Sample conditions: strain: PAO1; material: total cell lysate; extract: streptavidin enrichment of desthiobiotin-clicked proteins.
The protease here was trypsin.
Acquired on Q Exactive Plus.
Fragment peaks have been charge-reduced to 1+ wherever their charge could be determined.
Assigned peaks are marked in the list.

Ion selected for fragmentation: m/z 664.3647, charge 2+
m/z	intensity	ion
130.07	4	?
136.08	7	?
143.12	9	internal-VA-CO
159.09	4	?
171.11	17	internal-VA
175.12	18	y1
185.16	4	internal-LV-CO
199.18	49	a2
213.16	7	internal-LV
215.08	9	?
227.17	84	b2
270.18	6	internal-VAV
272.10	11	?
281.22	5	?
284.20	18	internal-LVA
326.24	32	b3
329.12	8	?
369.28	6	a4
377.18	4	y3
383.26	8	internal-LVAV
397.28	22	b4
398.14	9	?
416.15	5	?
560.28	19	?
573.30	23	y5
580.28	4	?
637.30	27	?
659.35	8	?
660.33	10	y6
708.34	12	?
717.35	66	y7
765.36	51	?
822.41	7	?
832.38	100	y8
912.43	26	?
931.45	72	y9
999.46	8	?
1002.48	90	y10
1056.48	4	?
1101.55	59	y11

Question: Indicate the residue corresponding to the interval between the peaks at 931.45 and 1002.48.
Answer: Observed difference: 71.03. Matching residue: alanine (A). Residue mass: 71.04.

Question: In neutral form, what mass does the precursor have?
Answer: 1326.715 Da = 2 × (m/z − 1.00728).

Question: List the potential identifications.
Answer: ILVAVDGSPVSDR (0.99)

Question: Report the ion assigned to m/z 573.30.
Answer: The peak at m/z 573.30 is assigned to y5, which represents the last 5 residues (PVSDR), charge 1+.

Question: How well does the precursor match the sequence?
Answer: The m/z should be 664.3644 in theory, so the error is +0.4 ppm.